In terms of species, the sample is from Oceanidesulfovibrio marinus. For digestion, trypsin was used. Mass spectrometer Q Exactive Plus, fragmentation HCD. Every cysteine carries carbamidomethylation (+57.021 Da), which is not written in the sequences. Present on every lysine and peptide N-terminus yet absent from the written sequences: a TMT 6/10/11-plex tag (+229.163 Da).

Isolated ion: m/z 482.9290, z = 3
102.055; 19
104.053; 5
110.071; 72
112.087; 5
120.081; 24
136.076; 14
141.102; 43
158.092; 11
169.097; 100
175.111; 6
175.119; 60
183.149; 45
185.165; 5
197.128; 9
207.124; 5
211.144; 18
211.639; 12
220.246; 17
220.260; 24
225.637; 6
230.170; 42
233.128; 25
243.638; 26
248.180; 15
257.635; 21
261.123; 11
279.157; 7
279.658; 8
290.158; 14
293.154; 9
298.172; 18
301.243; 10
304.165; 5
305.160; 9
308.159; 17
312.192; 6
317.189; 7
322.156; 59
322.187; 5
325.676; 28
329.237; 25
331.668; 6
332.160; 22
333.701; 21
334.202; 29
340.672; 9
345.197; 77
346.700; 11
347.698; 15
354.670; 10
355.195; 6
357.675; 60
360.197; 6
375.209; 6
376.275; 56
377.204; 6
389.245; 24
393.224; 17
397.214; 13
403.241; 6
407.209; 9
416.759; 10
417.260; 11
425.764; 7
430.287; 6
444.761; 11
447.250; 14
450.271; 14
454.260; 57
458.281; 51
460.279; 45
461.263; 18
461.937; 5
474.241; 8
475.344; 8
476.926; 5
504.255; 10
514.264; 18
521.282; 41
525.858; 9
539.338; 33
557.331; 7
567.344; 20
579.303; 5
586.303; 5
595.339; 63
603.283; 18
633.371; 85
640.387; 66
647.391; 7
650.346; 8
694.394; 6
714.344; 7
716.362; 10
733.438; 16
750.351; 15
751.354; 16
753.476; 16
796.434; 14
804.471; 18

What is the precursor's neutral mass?
1445.765 Da; that is (m/z − 1.00728) times 3.

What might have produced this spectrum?
M[+15.9949]HEAVIQAFR
Confidence: secure

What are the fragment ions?
102.055 immonium E
104.053 immonium M
110.071 immonium H
112.087 immonium R-NH3
120.081 immonium F
158.092 y(1)-NH3
175.119 y(1)
230.170 tag ion
257.635 b(2)^2+
305.160 y(2)-NH3
322.156 b(3)^2+
322.187 y(2)
357.675 b(4)^2+
377.204 b(1)
393.224 y(3)
407.209 b(5)^2+
476.926 precursor-H2O^3+
504.255 y(4)-NH3
514.264 b(2)
521.282 y(4)
650.346 b(4)-CH4SO
714.344 b(4)
733.438 y(6)
804.471 y(7)
Another precursor seems to contribute: VMPHFNEANR (3+, m/z 481.92): y(3) 360.197, b(2) 460.279, b(3) 557.331, y(5) 603.283, b(4) 694.394, y(6) 750.351